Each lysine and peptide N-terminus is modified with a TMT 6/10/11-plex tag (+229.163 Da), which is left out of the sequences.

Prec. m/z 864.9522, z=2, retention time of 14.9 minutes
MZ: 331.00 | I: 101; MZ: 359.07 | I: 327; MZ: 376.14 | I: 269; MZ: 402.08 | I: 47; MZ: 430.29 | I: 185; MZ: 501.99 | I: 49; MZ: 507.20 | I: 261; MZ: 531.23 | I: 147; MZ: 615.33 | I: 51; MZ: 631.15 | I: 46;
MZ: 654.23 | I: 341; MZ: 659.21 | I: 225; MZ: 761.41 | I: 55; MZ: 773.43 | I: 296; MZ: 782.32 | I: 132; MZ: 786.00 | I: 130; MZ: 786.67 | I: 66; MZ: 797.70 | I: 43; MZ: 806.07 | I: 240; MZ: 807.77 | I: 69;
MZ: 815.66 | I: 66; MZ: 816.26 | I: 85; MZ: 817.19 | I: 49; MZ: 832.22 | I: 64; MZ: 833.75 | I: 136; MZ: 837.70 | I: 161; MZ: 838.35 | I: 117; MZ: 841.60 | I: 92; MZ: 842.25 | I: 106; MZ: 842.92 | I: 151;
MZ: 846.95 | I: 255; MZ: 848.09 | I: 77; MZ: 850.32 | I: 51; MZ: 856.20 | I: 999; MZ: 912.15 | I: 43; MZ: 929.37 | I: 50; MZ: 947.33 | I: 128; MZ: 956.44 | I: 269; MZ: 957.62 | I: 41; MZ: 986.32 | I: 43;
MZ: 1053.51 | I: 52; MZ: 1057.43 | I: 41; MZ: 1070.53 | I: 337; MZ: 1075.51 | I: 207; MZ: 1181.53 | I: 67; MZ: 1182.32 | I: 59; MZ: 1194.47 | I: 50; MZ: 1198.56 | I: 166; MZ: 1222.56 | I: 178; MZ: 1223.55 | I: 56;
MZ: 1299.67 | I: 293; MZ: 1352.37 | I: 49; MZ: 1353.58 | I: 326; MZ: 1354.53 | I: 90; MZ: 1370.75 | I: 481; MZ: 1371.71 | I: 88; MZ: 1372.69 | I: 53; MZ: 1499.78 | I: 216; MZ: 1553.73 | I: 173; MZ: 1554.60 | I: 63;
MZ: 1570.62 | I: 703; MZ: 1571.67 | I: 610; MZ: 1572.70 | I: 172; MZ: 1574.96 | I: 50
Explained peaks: 376.14 = y1 +K; 507.20 = y2 +M; 654.23 = y3 +F; 782.32 = y4 +Q; 956.44 = y6 +SS; 1070.53 = y7 +N; 1198.56 = y8 +Q; 1299.67 = y9 +T; 1370.75 = y10 +A; 359.07 = b1 +E; 430.29 = b2 +A; 531.23 = b3 +T; 659.21 = b4 +Q; 773.43 = b5 +N; 947.33 = b7 +SS; 1075.51 = b8 +Q; 1222.56 = b9 +F; 1353.58 = b10 +M; 1053.51 = y7-NH3; 1181.53 = y8-NH3; 842.25 = b6-H2O; 929.37 = b7-H2O; 1057.43 = b8-H2O; 331.00 = a1; 402.08 = a2; 631.15 = a4; 1194.47 = a9; 856.20 = parent-H2O^2+; 957.62 = y6 isotope; 1223.55 = b9 isotope; 1354.53 = b10 isotope; 1371.71 = y10 isotope
Proposed sequence: EATQNSSQFMK
Posterior probability: 99%
PTMs: only the fixed ones
Chemical formula: C68[13C]8H123N17[15N]2O24S
Monoisotopic mass: 1727.8918 Da
Bonds covered: 9 of 10
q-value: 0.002
Protein match: TAF6-like RNA polymerase II p300/CBP-associated factor-associated factor 65 kDa subunit 6L (TAF6L, Q9Y6J9)
Protein's organism: Homo sapiens
Order taken from the database: none

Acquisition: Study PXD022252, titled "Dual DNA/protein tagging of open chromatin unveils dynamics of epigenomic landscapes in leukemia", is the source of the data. The analysed material came from Homo sapiens. Sample conditions: material: nuclear lysate; extract: streptavidin enrichment of biotin-tagged chromatin proteins. Protease used: trypsin. Fragmentation was carried out by CID, with LTQ Orbitrap as the instrument. Fragments were measured at unit resolution, so match them within 0.5 m/z.